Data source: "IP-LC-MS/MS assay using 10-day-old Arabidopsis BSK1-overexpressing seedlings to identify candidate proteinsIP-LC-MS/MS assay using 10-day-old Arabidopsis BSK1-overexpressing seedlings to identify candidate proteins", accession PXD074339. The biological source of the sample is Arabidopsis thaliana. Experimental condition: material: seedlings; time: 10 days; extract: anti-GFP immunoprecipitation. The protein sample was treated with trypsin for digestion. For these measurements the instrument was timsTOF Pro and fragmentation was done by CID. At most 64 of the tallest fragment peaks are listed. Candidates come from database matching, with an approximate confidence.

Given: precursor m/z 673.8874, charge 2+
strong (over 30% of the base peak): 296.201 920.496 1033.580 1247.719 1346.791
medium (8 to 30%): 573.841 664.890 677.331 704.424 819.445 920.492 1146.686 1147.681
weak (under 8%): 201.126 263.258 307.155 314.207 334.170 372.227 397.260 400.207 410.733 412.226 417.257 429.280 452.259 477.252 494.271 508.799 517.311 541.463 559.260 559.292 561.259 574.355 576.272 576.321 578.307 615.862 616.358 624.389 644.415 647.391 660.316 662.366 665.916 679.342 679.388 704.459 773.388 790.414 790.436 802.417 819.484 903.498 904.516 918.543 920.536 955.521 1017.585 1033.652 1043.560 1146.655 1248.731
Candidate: VTILTDKFGQPK
Confidence in the match: firm, 99%
Theoretical neutral mass: 1345.7606 Da | Error: -0.2 ppm | Matched intensity: 56% | Cleavages seen: 9 of 11 | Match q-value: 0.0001 | Observed mass: 1345.760 Da
Annotated peaks:
b2: 201.126
b3-H2O: 296.201
b3: 314.207
y3: 372.227
y4-NH3: 412.226
y5-NH3: 559.292
y10(2+): 573.841
y5: 576.321
precursor-H2O(2+): 664.890
y6: 704.424
y7-NH3: 802.417
y7: 819.445
b8: 918.543
y8: 920.492
y9: 1033.580
y10: 1146.655
y11: 1247.719
y11 iso1: 1248.731
precursor: 1346.791